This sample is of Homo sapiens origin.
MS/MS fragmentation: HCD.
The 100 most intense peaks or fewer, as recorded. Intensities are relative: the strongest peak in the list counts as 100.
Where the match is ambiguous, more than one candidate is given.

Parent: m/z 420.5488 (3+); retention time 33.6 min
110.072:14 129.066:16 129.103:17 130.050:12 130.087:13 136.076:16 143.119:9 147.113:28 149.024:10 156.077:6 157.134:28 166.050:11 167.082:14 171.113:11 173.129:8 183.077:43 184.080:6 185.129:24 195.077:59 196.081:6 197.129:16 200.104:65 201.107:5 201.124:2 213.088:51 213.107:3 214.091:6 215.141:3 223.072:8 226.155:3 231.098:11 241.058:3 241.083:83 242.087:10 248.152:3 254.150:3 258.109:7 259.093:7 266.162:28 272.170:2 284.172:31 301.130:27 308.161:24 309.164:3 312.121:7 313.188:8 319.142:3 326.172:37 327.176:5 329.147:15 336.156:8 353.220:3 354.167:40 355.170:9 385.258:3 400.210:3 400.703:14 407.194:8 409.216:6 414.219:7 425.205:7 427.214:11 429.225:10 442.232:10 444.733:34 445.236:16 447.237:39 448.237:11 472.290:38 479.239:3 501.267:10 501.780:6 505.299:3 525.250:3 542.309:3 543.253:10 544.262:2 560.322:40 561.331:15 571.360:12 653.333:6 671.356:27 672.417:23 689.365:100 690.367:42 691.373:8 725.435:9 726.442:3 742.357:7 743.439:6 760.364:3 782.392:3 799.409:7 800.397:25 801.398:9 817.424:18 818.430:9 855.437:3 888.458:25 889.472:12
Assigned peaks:
| m/z | ion |
|---|---|
| 147.11 | y1 +K |
| 284.17 | y2 +H |
| 447.24 | y3 +Y |
| 560.32 | y4 +L |
| 689.37 | y5 +E |
| 817.42 | y6 +Q |
| 409.22 | y6^2 |
| 888.46 | y7 +A |
| 444.73 | y7^2 |
| 259.09 | b2 +Q(deam)E |
| 129.10 | y1-H2O |
| 130.09 | y1-NH3 |
| 266.16 | y2-H2O |
| 429.23 | y3-H2O |
| 542.31 | y4-H2O |
| 671.36 | y5-H2O |
| 799.41 | y6-H2O |
| 800.40 | y6-NH3 |
| 400.21 | y6-H2O^2 |
| 400.70 | y6-NH3^2 |
| 241.08 | b2-H2O |
| 354.17 | b3-H2O |
| 425.21 | b4-H2O |
| 231.10 | a2 |
| 157.13 | internal IA-CO |
| 185.13 | internal IA |
| 200.10 | internal AQ |
| 258.11 | internal QE |
| 301.13 | internal YH |
| 313.19 | internal IAQ |
| 329.15 | internal AQE |
| 414.22 | internal LYH |
| 442.23 | internal EIAQ |
| 110.07 | imm(H) |
| 136.08 | imm(Y) |
| 201.11 | internal AQ isotope |
| 242.09 | b2-H2O isotope |
| 355.17 | b3-H2O isotope |
| 445.24 | y7^2 isotope |
| 448.24 | y3 isotope |
| 690.37 | y5 isotope |
| 691.37 | y5 2nd isotope |
| 801.40 | y6-NH3 isotope |
| 818.43 | y6 isotope |
Top candidate: Q(deam)EIAQELYHK - firm, 99%
Formula: C56H86N14O19 | Calculated monoisotopic mass: 1258.6194 Da | Intensity explained: 61% | Source protein: Immunoglobulin superfamily member 6 (IGSF6, O95976) | Observed mass: 1258.625 Da